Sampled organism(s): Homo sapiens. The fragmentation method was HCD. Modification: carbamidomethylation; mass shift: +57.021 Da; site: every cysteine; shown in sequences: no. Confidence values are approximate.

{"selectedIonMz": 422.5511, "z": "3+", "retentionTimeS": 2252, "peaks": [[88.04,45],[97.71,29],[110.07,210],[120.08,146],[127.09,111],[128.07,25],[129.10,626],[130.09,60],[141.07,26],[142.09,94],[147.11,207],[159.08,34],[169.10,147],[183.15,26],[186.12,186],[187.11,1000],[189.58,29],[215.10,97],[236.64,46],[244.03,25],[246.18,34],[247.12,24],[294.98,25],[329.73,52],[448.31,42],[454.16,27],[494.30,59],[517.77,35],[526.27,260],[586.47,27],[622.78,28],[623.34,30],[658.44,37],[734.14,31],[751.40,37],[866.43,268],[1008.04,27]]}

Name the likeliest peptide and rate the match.
DVGKDQEFTVK (prob. 99%)

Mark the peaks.
88.04 (a1), 120.08 (immonium F), 129.10 (y1-H2O), 130.09 (y1-NH3), 147.11 (y1), 186.12 (internal-GK), 187.11 (a2), 215.10 (b2), 246.18 (y2), 494.30 (y4), 526.27 (y9^2+), 623.34 (y5), 751.40 (y6), 866.43 (y7)